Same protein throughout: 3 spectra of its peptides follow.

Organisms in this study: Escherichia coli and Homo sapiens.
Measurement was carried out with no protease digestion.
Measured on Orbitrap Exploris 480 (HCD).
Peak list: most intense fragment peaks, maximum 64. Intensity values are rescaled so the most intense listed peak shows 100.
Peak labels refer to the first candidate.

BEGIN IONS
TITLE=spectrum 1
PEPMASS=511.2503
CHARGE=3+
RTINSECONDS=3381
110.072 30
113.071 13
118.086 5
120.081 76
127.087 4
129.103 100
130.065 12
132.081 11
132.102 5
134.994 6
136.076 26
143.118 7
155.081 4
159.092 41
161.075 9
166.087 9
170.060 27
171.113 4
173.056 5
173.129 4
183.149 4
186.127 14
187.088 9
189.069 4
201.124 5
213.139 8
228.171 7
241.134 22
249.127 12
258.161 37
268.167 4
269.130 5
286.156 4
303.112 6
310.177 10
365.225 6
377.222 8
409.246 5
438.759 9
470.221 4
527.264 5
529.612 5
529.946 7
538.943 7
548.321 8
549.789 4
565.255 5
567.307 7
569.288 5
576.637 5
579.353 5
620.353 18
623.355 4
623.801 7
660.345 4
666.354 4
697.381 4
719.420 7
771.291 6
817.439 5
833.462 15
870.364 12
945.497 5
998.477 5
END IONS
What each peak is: imm H = 110.072, y1+ = 118.086, imm F = 120.081, imm W = 159.092, y2+ = 249.127, a2+ = 258.161, b2+ = 286.156, y3+ = 377.222, y5+ = 623.355, y12++ = 623.801, y7+ = 817.439, y9+ = 945.497
Best hit: WVGDEGAGHFVKMV
Reliability: firm, 99%

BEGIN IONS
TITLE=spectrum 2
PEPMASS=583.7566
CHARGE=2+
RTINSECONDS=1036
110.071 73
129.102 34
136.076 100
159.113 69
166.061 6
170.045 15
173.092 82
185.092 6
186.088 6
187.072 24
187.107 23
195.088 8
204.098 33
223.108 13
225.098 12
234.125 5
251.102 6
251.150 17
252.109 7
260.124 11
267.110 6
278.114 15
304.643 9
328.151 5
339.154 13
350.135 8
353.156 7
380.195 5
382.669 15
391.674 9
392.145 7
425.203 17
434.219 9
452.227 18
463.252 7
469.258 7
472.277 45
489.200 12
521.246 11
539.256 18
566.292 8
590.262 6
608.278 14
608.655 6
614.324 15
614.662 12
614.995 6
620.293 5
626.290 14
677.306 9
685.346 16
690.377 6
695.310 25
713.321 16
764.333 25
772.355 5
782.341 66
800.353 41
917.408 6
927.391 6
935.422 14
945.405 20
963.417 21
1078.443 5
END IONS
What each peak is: imm H = 110.071, imm Y = 136.076, int VS-CO = 159.113, y2-H2O+ = 186.088, y2-NH3+ = 187.072, int VS = 187.107, b2+ = 195.088, y2+ = 204.098, int SY-CO = 223.108, int SY = 251.102, b3+ = 252.109, int YN = 278.114, b7-H2O++ = 304.643, y3-NH3+ = 350.135, b4+ = 353.156, b9-H2O++ = 391.674, b5-H2O+ = 434.219, b5+ = 452.227, b6-H2O+ = 521.246, b6+ = 539.256, b7-H2O+ = 608.278, b7+ = 626.290, b8-H2O+ = 695.310, b8+ = 713.321, a9+ = 772.355, b9-H2O+ = 782.341, b9+ = 800.353, a10+ = 935.422, b10-H2O+ = 945.405, b10+ = 963.417
Best hit: HGGTVSSSSYNA
Reliability: firm, 99%

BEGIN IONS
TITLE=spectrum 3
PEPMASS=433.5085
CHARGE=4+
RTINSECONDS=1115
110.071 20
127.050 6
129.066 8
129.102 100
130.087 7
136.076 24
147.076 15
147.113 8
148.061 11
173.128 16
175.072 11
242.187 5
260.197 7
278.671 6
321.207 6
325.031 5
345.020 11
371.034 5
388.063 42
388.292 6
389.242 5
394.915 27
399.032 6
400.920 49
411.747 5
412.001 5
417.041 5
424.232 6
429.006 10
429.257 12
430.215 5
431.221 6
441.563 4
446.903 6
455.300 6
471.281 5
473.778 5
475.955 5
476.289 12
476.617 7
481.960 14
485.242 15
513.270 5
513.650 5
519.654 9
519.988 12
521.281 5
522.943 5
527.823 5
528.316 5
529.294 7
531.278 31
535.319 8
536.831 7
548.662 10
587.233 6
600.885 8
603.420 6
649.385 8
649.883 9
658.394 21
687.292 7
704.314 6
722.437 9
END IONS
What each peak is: y1-H2O+ = 129.102, y1-NH3+ = 130.087, a2+ = 147.076, y1+ = 147.113, b2+ = 175.072, y2-H2O+ = 242.187, y2+ = 260.197, y3+ = 388.292, y10+++ = 400.920, prec-H2O++++ = 429.006, prec-NH3++++ = 429.257, y12+++ = 481.960, b5-H2O+ = 513.270, y13+++ = 519.654, y13+++ 13C = 519.988, b5+ = 531.278, y14+++ = 548.662, y5+ = 603.420, y11-H2O++ = 649.385, y11-H2O++ 13C = 649.883, y11++ = 658.394, y12++ = 722.437
Best hit: SSLKDERIQASKKLK
Reliability: firm, 99%

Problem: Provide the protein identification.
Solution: 6-phosphogluconate dehydrogenase, decarboxylating (PGD, P52209, Homo sapiens).

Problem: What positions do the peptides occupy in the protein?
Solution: WVGDEGAGHFVKMV (173-186), SSLKDERIQASKKLK (291-305), HGGTVSSSSYNA (472-483).

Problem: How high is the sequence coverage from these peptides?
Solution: The protein has 483 residues and they cover 41 of them (8%).